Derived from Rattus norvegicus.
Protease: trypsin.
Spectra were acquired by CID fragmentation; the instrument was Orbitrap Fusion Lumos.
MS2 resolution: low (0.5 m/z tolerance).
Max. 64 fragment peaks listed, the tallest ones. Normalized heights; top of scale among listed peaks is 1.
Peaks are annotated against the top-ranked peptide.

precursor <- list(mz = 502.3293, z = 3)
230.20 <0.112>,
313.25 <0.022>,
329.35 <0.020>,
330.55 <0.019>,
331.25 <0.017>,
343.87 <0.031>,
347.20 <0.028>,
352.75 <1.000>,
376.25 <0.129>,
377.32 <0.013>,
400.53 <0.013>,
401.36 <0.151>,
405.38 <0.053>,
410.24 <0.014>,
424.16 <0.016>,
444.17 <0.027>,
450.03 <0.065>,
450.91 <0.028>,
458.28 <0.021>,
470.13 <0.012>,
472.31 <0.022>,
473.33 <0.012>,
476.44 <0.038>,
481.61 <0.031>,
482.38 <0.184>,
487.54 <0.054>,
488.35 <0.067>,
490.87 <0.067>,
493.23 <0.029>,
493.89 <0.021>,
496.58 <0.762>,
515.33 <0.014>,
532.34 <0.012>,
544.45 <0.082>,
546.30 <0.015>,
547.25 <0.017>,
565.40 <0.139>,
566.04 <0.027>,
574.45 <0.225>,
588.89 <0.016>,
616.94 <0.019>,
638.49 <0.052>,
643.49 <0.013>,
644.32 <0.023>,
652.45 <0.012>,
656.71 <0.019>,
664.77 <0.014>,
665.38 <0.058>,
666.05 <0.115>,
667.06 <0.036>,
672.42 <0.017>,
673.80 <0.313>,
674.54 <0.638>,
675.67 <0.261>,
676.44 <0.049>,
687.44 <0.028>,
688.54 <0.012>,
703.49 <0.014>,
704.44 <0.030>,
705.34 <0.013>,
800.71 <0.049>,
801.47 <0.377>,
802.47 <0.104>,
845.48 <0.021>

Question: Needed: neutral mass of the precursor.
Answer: 1503.966 Da, i.e. (m/z − 1.00728) × 3.

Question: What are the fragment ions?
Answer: 376.25: y1; 704.44: y4; 352.75: y4²⁺; 801.47: b3; 487.54: b5²⁺; 565.40: b6²⁺; 401.36: b3²⁺ or y5-H2O²⁺; 496.58: parent-H2O³⁺; 377.32: y1 iso1; 705.34: y4 iso1; 802.47: b3 iso1

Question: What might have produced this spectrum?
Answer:
  [+229.1629]-VK[+229.1629]DATRK[+229.1629]: 98%

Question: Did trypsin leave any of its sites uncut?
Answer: 2, on the C-terminal side of K2 and R6.